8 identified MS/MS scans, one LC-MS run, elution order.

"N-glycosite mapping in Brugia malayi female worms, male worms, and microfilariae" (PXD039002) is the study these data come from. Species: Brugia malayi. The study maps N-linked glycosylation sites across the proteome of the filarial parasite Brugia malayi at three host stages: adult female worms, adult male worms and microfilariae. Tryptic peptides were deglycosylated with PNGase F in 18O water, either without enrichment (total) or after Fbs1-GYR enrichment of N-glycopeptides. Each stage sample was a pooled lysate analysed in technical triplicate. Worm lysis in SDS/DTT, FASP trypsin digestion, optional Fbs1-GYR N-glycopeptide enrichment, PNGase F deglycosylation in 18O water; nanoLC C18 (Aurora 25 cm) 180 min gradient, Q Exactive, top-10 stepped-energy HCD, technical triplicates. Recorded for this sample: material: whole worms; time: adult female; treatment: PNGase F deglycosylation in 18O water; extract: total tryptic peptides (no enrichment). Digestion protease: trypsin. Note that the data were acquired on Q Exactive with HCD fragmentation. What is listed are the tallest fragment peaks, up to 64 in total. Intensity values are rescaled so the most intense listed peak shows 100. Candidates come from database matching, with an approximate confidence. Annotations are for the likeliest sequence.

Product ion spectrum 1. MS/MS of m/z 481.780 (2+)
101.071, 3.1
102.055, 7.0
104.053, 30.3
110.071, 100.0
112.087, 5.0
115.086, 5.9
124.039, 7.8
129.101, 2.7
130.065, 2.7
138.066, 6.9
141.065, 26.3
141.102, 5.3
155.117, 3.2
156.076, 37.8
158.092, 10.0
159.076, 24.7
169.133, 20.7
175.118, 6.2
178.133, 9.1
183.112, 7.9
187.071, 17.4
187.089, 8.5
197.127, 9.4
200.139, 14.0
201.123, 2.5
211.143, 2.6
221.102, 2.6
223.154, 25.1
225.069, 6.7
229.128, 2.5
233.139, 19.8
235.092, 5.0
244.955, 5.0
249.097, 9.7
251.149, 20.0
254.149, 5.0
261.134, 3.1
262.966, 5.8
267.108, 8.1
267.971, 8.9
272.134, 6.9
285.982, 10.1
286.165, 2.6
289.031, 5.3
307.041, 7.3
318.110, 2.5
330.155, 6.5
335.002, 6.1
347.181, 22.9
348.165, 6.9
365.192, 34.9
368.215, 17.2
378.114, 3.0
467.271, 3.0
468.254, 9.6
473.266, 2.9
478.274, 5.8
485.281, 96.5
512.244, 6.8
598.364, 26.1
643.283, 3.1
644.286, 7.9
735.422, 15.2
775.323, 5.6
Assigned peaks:
175.118 → y1 +R
485.281 → y5
598.364 → y6 +I
735.422 → y7 +H
368.215 → y7^2
365.192 → b3 +NLH
478.274 → b4 +I
158.092 → y1-NH3
272.134 → y3-NH3
468.254 → y5-NH3
347.181 → b3-H2O
348.165 → b3-NH3
200.139 → a2
473.266 → precursor-NH3^2
169.133 → PV-CO internal
197.127 → PV internal
211.143 → IP internal
223.154 → LH-CO internal
251.149 → LH internal
254.149 → PVG internal
110.071 → imm H
112.087 → imm R-NH3
Likeliest peptide: NLHIPVGGR
Assignment confidence: near certain
Calculated monoisotopic mass: 961.5457 Da | Bonds covered: 4 of 8 | Order taken from the database: N1-L2, P5-G8

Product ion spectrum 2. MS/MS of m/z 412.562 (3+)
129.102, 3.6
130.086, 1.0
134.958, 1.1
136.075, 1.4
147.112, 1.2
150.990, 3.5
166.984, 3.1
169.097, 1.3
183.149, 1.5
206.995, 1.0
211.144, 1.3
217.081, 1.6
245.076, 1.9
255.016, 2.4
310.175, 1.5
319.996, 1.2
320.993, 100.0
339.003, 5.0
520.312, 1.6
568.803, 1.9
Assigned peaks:
147.112 → y1 +K
310.175 → y2 +Y
520.312 → y4 +PI
568.803 → y9^2
129.102 → y1-H2O
130.086 → y1-NH3
136.075 → imm Y
Likeliest peptide: VDEIMKPIYK
Assignment confidence: very likely
Calculated monoisotopic mass: 1234.6631 Da | Bonds covered: 4 of 9 | Order taken from the database: D2-K6, P7-I8

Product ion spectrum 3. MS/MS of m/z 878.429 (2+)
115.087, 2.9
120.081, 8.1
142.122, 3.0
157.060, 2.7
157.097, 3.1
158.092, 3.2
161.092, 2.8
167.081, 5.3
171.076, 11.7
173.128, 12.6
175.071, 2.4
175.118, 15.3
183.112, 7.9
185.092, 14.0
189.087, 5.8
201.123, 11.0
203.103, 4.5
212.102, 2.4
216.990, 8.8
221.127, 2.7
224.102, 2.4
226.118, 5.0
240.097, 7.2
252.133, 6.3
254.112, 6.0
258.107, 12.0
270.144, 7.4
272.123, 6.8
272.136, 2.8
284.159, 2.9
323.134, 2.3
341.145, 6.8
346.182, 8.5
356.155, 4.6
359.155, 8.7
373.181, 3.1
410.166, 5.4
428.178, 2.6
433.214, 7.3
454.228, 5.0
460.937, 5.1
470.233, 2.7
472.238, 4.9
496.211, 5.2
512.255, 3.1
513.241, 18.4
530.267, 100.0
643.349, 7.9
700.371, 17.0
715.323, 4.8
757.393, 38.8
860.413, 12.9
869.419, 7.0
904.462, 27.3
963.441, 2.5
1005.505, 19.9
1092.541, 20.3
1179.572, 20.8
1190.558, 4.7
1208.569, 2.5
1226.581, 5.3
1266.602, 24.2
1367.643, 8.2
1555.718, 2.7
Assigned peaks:
175.118 → y1 +R
346.182 → y3 +GN
433.214 → y4 +S
530.267 → y5 +P
643.349 → y6 +L
700.371 → y7 +G
757.393 → y8 +G
904.462 → y9 +F
1005.505 → y10 +T
1092.541 → y11 +S
1179.572 → y12 +S
1266.602 → y13 +S
1367.643 → y14 +T
1555.718 → y16 +ST
201.123 → b2 +IS
1226.581 → b13
158.092 → y1-NH3
272.136 → y2-NH3
512.255 → y5-H2O
513.241 → y5-NH3
183.112 → b2-H2O
270.144 → b3-H2O
472.238 → b5-H2O
1208.569 → b13-H2O
173.128 → a2
869.419 → precursor-H2O^2
157.060 → SS-H2O internal
157.097 → PS-CO internal
161.092 → ST-CO internal
167.081 → PS-H2O internal
171.076 → ST-H2O internal
175.071 → SS internal
185.092 → PS internal
189.087 → ST internal
203.103 → TT internal
356.155 → PSGN internal
120.081 → imm F
Likeliest peptide: ISSTTSSSTFGGLPSGNR
Assignment confidence: near certain
Calculated monoisotopic mass: 1754.8435 Da | Bonds covered: 14 of 17 | Order taken from the database: I1-S2, S3-T4, G16-N17

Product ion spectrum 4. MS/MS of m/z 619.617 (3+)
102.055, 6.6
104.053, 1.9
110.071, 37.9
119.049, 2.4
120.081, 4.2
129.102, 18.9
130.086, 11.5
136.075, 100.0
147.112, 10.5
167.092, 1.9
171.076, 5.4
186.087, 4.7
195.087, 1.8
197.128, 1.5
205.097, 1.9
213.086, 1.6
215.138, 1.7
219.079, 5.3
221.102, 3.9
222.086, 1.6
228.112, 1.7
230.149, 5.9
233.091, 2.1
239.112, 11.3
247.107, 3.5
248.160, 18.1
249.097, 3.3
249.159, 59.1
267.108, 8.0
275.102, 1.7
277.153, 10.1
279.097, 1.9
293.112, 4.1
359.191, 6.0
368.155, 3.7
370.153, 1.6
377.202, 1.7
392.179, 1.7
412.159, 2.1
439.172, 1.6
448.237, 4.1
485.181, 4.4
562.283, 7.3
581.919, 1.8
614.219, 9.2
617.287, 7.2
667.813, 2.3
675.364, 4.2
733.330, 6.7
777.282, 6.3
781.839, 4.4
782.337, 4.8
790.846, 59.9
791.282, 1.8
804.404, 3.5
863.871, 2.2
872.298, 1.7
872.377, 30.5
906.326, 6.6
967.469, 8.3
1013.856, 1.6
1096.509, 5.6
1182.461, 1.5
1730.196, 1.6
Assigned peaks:
147.112 → y1 +K
248.160 → y2 +T
377.202 → y3 +E
448.237 → y4 +A
562.283 → y5 +N
675.364 → y6 +I
804.404 → y7 +E
967.469 → y8 +Y
1096.509 → y9 +E
617.287 → y10^2 +H
667.813 → y11^2 +T
733.330 → y12^2 +M
790.846 → y13^2 +D
872.377 → y14^2 +Y
581.919 → y14^3
277.153 → b2 +LY
392.179 → b3 +D
1182.461 → b9
129.102 → y1-H2O
130.086 → y1-NH3
230.149 → y2-H2O
359.191 → y3-H2O
781.839 → y13-H2O^2
782.337 → y13-NH3^2
863.871 → y14-NH3^2
249.159 → a2
186.087 → NA internal
221.102 → TH-H2O internal
239.112 → TH internal
249.097 → HE-H2O internal
267.108 → HE internal
275.102 → EY-H2O internal
279.097 → YD internal
293.112 → EY internal
368.155 → THE internal
370.153 → MTH internal
485.181 → DMTH internal
102.055 → imm E
104.053 → imm M
110.071 → imm H
136.075 → imm Y
Likeliest peptide: LYDMTHEYEINAETK
Assignment confidence: near certain
Calculated monoisotopic mass: 1855.8298 Da | Bonds covered: 14 of 14 | Order taken from the database: none

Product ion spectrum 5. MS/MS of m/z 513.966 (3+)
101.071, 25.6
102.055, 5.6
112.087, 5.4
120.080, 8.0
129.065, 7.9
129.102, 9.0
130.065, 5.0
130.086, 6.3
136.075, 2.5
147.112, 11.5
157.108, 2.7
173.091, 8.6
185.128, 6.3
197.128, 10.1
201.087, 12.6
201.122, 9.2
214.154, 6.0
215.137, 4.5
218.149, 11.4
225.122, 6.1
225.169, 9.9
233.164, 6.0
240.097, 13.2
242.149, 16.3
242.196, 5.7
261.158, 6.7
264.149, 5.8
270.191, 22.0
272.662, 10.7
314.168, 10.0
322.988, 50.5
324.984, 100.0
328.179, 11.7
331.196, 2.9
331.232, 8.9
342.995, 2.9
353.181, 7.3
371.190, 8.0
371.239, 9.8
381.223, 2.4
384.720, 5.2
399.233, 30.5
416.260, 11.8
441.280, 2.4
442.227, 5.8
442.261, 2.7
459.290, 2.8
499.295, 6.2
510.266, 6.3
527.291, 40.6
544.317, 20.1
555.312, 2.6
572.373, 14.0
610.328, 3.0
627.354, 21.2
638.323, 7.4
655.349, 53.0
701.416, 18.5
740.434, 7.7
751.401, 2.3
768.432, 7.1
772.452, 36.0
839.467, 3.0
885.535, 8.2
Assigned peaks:
147.112 → y1 +K
218.149 → y2 +A
331.232 → y3 +I
459.290 → y4 +Q
572.373 → y5 +L
701.416 → y6 +E
772.452 → y7 +A
885.535 → y8 +L
270.191 → b2 +RL
399.233 → b3 +E
527.291 → b4 +Q
264.149 → b4^2
655.349 → b5 +Q
328.179 → b5^2
768.432 → b6 +L
384.720 → b6^2
839.467 → b7 +A
129.102 → y1-H2O
130.086 → y1-NH3
201.122 → y2-NH3
441.280 → y4-H2O
442.261 → y4-NH3
381.223 → b3-H2O
510.266 → b4-NH3
638.323 → b5-NH3
751.401 → b6-NH3
242.196 → a2
371.239 → a3
499.295 → a4
627.354 → a5
740.434 → a6
173.091 → AE-CO internal
185.128 → LA internal
201.087 → AE internal
214.154 → QL-CO internal
242.149 → QL internal
314.168 → LAE internal
353.181 → LEQ-H2O internal
371.190 → LEQ internal
442.227 → QLAE internal
101.071 → imm Q
102.055 → imm E
112.087 → imm R-NH3
Likeliest peptide: RLEQQLAELQIAK
Assignment confidence: near certain
Calculated monoisotopic mass: 1538.8780 Da | Bonds covered: 11 of 12 | Order taken from the database: R1-L2

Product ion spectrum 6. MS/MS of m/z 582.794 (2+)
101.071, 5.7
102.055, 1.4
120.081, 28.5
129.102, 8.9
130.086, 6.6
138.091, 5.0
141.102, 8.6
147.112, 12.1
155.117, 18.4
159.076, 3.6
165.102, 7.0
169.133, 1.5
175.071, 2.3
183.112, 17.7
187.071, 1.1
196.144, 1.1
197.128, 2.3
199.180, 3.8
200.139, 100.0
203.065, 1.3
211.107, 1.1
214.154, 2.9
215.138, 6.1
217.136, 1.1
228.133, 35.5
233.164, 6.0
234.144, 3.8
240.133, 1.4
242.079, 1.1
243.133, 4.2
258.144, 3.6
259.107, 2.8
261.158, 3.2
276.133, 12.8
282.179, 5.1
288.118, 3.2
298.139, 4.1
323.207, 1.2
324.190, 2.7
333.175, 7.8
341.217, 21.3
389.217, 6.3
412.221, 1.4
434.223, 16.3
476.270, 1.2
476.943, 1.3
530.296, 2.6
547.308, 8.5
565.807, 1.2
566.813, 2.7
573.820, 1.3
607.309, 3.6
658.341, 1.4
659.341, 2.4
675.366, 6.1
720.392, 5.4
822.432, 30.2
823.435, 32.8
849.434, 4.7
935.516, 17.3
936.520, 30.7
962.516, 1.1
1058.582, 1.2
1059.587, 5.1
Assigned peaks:
147.112 → y1 +K
234.144 → y2 +S
476.270 → y4 +LE
607.309 → y5 +M
720.392 → y6 +L
849.434 → y7 +E
962.516 → y8 +L
203.065 → b2 +DS
129.102 → y1-H2O
130.086 → y1-NH3
298.139 → b3-H2O
175.071 → a2
102.055 → imm E
Likeliest peptide: DSLELMLESK
Assignment confidence: very likely
Calculated monoisotopic mass: 1163.5744 Da | Bonds covered: 7 of 9 | Order taken from the database: D1-S2, L7-E8
Apparently also in the isolation window: NLIFQITGEK, 2+, precursor 581.83. Ions: b2 228.133, y3 333.175, b3 341.217, y4 434.223, y5 547.308, y6 675.366, y7 822.432, y8 935.516

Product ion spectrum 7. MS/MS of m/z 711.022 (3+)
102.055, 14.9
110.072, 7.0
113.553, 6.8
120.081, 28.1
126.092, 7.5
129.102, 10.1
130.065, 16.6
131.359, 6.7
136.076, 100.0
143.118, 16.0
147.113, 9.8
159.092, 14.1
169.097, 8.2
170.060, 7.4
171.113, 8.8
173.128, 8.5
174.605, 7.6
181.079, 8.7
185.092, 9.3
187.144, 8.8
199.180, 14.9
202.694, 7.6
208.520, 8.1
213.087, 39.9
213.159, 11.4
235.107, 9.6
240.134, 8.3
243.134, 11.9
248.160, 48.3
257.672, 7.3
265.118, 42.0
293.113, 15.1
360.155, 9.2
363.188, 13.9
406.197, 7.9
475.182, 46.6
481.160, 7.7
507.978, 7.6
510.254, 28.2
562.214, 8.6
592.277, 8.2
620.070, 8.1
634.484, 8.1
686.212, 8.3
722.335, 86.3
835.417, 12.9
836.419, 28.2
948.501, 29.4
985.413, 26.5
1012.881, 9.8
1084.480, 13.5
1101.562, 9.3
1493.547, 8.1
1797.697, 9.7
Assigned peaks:
147.113 → y1 +K
248.160 → y2 +T
363.188 → y3 +D
510.254 → y4 +F
722.335 → y6 +PD
835.417 → y7 +L
948.501 → y8 +L
293.113 → b2 +YE
406.197 → b3 +I
985.413 → b8
1084.480 → b9 +V
129.102 → y1-H2O
265.118 → a2
143.118 → AV-CO internal
171.113 → AV internal
185.092 → PD-CO internal
213.087 → PD internal
213.159 → VL internal
235.107 → YA internal
243.134 → EI internal
360.155 → PDF internal
475.182 → PDFD internal
102.055 → imm E
120.081 → imm F
136.076 → imm Y
Likeliest peptide: YEIESEYAVVLLPDFDTK
Assignment confidence: near certain
Calculated monoisotopic mass: 2130.0409 Da | Bonds covered: 11 of 17 | Order taken from the database: Y1-E2, E4-A8, P13-D14

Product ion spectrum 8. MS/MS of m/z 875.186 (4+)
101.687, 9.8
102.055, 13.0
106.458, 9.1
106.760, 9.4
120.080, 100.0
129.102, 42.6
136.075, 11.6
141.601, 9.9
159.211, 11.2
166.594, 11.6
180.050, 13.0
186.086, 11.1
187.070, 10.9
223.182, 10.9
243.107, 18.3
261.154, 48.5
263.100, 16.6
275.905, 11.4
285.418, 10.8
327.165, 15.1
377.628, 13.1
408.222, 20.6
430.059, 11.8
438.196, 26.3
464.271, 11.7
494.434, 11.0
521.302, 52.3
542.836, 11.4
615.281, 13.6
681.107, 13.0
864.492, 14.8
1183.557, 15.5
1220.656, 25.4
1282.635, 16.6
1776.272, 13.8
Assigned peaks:
261.154 → y2 +NK
408.222 → y3 +F
521.302 → y4 +L
1220.656 → y11
186.086 → b2 +GQ
243.107 → b3 +G
1183.557 → b11
1282.635 → b12 +V
129.102 → y1-H2O
615.281 → b6-H2O
187.070 → DA internal
263.100 → FD internal
438.196 → PPDQ internal
102.055 → imm E
120.080 → imm F
136.075 → imm Y
Likeliest peptide: GQGIYNPPDQLVFDAEESFGIGSNVQTILFNK
Assignment confidence: very likely
Calculated monoisotopic mass: 3496.7151 Da | Bonds covered: 8 of 31 | Order taken from the database: G1-Q2, I4-L11, F13-I21, G22-I28, N31-K32